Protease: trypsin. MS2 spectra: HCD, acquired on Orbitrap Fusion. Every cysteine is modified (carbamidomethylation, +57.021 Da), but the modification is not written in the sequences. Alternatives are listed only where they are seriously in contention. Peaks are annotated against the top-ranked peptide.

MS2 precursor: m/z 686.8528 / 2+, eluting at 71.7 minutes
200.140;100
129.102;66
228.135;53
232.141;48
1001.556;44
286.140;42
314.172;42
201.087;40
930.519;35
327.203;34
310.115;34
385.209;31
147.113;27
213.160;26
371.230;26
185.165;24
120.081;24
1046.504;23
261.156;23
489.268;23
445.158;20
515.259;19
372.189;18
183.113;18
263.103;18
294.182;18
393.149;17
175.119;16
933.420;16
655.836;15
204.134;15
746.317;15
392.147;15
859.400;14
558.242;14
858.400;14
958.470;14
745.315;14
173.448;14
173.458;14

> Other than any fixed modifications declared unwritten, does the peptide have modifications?
No, nothing to report.

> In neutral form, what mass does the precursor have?
It is 1371.691 Da, since (m/z − 1.00728) × 2 gives that value.

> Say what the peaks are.
147.113 = y_1 +K, 261.156 = y_2 +N, 489.268 = y_4 +VE, 933.420 = y_8, 1046.504 = y_9 +I, 228.135 = b_2 +NL, 327.203 = b_3 +V, 129.102 = y_1-H2O, 372.189 = y_3-H2O, 200.140 = a_2, 314.172 = DVV internal, 445.158 = DDDV internal

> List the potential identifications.
NLVIDDDVVENK
Match probability: 0.99

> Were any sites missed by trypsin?
None.

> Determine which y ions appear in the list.
y1, y2, y4, y8 and y9.

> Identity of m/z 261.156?
Assignment for m/z 261.156: y_2, i.e. the last 2 residues (NK), charge 1+.